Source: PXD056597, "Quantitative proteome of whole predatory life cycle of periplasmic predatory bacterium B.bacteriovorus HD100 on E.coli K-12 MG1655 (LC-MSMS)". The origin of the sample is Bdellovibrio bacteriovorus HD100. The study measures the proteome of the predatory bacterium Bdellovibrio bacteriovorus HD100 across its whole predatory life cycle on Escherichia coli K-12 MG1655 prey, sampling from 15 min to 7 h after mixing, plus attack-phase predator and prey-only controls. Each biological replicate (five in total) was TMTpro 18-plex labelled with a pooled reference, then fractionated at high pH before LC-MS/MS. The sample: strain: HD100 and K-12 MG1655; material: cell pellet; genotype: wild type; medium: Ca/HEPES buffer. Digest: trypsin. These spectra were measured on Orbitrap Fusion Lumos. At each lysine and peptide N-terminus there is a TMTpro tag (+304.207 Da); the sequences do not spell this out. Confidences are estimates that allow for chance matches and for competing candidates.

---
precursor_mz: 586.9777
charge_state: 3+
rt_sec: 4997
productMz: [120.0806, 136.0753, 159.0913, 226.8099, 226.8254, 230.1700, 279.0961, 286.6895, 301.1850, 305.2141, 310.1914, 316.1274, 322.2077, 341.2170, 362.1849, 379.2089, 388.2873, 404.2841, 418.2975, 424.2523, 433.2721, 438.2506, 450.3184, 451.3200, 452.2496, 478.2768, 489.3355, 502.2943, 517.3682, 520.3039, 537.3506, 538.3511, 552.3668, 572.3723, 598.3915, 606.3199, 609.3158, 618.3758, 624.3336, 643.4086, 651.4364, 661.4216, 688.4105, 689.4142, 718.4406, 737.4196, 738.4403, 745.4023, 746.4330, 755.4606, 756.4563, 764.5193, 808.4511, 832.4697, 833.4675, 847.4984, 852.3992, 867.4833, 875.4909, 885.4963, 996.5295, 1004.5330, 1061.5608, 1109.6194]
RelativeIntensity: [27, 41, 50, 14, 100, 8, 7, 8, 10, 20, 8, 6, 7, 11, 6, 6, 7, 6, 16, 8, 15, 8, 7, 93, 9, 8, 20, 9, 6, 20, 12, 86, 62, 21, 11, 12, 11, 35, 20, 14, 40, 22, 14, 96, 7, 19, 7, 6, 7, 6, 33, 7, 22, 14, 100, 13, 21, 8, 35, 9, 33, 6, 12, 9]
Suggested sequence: MTSLAVNEMVFGR (90%)
Mods: only the fixed ones | Precursor mass error: -0.9 ppm | Bond coverage: 7 of 12 | From protein: Probable zinc proteinase (pepR, Q6MMS1) | Organism: Bdellovibrio bacteriovorus | Measured neutral mass: 1757.911 Da | Order not shown by the fragments: M1-S3, N7-E8, F11-R13
Fragment annotation:
  379.2089 y3
  478.2768 y4
  609.3158 y5
  852.3992 y7
  624.3336 b3
  737.4196 b4
  808.4511 b5
  362.1849 y3-NH3
  606.3199 b3-H2O
  1004.5330 b7-NH3
  120.0806 imm. F
  305.2141 intact tag